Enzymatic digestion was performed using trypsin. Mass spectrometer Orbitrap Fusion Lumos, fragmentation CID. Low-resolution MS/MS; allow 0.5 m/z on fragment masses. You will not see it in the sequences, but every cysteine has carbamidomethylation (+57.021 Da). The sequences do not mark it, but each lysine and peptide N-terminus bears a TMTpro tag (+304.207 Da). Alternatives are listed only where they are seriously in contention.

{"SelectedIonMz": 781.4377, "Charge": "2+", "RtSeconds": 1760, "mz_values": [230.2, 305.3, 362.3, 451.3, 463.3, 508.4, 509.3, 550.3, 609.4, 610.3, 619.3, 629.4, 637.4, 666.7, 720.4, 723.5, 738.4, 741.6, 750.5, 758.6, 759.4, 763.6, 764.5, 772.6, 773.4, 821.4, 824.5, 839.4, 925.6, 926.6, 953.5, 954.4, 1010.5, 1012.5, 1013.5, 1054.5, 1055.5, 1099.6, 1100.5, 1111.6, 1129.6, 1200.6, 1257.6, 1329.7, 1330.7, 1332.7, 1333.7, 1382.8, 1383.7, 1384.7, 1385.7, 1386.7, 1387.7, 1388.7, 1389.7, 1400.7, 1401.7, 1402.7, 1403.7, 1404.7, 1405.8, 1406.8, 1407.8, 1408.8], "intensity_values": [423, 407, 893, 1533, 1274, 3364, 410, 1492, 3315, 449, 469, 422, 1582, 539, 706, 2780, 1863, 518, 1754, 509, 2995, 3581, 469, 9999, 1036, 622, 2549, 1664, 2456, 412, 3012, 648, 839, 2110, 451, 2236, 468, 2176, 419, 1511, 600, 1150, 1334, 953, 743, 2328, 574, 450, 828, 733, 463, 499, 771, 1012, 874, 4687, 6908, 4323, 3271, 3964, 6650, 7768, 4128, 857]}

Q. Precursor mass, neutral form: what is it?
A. 1560.861 Da, which is the difference m/z − 1.00728 multiplied by 2.

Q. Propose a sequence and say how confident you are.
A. GTSSTTNTGK, probability 0.99

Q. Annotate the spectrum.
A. 362.3 is b1+; 451.3 is y1+; 463.3 is b2+; 508.4 is y2+; 509.3 is y2+ M+1; 550.3 is b3+; 609.4 is y3+; 610.3 is y3+ M+1; 619.3 is b4-H2O+; 637.4 is b4+; 720.4 is b5-H2O+; 723.5 is y4+; 738.4 is b5+; 772.6 is prec-H2O++; 821.4 is b6-H2O+; 824.5 is y5+; 839.4 is b6+; 925.6 is y6+; 926.6 is y6+ M+1; 953.5 is b7+; 954.4 is b7+ M+1; 1012.5 is y7+; 1013.5 is y7+ M+1; 1054.5 is b8+; 1055.5 is b8+ M+1; 1099.6 is y8+; 1100.5 is y8+ M+1; 1111.6 is b9+; 1200.6 is y9+

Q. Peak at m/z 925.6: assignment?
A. For m/z 925.6, the assignment is y6+: the last 6 residues (TTNTGK), charge 1+.

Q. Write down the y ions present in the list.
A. y1, y2, y3, y4, y5, y6, y7, y8 and y9.